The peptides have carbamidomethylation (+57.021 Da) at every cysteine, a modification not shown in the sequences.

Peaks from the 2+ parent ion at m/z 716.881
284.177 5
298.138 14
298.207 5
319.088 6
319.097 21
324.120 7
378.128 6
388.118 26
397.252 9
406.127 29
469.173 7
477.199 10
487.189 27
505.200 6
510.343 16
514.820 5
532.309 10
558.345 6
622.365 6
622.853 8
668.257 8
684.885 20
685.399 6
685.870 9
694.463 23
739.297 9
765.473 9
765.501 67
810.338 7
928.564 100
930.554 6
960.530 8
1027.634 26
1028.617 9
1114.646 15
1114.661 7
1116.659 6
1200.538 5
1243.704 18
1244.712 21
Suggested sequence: (ac)-M(ox)ESVYAALLLHK
Certainty: 0.99
Elemental formula: C65H105N15O19S | Share of listed intensity explained: 77% | Backbone bonds with an ion: 10 of 11 | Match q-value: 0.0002 | From protein: Large ribosomal subunit protein P1 (rpl12, A0ABY6HWP2) | Protein positions: 1-12 | Observed mass: 1431.747 Da | Order not fixed by the main ion series: H11-K12
Annotation: y2 (284.177), b2 (319.097), a3 (378.128), b3-H2O (388.118), y3 (397.252), b3 (406.127), a4 (477.199), b4-H2O (487.189), b4 (505.200), y4 (510.343), y11²⁺ (622.365), b5 (668.257), prec-CH4SO²⁺ (684.885), y6 (694.463), b6 (739.297), y7 (765.501), b7 (810.338), y8 (928.564), y9 (1027.634), y10 (1114.661), y11 (1243.704), y11 M+1 (1244.712)

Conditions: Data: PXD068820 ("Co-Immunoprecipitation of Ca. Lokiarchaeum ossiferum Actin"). Sample source (organism): Candidatus Lokiarchaeum ossiferum. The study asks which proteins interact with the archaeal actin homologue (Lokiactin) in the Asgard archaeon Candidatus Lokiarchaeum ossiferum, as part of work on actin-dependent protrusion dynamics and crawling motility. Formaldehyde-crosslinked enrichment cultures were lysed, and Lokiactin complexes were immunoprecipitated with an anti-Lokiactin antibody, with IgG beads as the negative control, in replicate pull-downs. Sample conditions: material: formaldehyde-crosslinked cell lysate; treatment: anti-Lokiactin antibody pull-down; extract: immunoprecipitation, on-bead digest. Digest: trypsin. What were the spectra measured on? timsTOF HT.